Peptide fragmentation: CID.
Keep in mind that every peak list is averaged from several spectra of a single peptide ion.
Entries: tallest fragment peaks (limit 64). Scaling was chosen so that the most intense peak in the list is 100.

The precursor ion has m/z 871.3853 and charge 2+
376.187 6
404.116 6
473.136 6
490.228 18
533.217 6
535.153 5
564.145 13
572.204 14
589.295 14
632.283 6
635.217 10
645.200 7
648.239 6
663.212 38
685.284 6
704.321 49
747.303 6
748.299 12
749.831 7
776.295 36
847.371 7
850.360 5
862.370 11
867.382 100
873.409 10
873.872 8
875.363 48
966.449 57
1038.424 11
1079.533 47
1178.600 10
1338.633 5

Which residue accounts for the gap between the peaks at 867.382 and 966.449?
Delta = 99.067; match: valine (V) (residue mass 99.068).

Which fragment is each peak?
| m/z | ion |
|---|---|
| 376.187 | y3+ |
| 404.116 | b4+ |
| 490.228 | y4+ |
| 533.217 | int. C(+57.02)C(+57.02)VL |
| 535.153 | int. DC(+57.02)C(+57.02)V |
| 564.145 | b5+ |
| 589.295 | y5+ |
| 635.217 | a6+ |
| 645.200 | b6-H2O+ |
| 663.212 | b6+ |
| 704.321 | y6+ |
| 748.299 | a7+ |
| 749.831 | y12++ |
| 776.295 | b7+ |
| 847.371 | a8+ |
| 850.360 | y7-NH3+ |
| 862.370 | p-H2O++ |
| 867.382 | y7+ |
| 875.363 | b8+ |
| 966.449 | y8+ |
| 1038.424 | b9+ |
| 1079.533 | y9+ |
| 1178.600 | y10+ |
| 1338.633 | y11+ |

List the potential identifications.
GADC(+57.02)C(+57.02)VLVYDVNSNR
How sure: 99%

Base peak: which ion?
m/z 867.382 = y7+; the last 7 residues (YDVNSNR), charge 1+.

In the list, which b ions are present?
b4, b5, b6, b7, b8 and b9.

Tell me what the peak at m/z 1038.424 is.
Ion b9+ is the peak at m/z 1038.424: the first 9 residues (GADCCVLVY), charge 1+.